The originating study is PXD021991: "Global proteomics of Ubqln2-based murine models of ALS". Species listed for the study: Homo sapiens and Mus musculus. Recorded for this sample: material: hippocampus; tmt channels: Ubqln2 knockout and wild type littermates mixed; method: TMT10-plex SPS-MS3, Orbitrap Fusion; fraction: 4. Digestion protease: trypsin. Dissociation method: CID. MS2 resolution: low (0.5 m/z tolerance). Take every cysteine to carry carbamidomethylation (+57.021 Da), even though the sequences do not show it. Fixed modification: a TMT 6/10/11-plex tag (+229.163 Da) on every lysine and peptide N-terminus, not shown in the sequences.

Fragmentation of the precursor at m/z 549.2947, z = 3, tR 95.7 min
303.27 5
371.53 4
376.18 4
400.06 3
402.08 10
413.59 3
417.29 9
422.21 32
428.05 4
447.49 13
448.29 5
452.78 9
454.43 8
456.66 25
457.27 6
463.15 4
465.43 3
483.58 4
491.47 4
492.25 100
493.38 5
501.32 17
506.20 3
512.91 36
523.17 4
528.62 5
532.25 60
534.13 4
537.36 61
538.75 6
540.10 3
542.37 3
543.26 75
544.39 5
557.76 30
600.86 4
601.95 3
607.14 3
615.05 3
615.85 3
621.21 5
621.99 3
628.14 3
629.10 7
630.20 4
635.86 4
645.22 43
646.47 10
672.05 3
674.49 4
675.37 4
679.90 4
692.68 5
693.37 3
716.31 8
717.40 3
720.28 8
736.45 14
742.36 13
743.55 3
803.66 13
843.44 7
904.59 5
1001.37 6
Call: GDIGGLTSALDNQR
Estimated confidence: secure, 99%
Molecular formula: C65[13C]4H117N20[15N]O25
Intensity explained: 61%
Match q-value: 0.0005
Order not shown by the fragments: G1-L6
Fragment assignments: y2 at 303.27; b2 or y7++ at 402.08; y3 at 417.29; b7++ at 422.21; y8++ at 452.78; b8-H2O++ at 456.66; b9-H2O++ at 492.25; b9++ at 501.32; y4 at 532.25; parent-H2O+++ at 543.26; b10++ at 557.76; y5 at 645.22; y6 at 716.31; y6 iso1 at 717.40; b13++ at 736.45; b6 at 742.36; b6 iso1 at 743.55; b7 at 843.44; b9 at 1001.37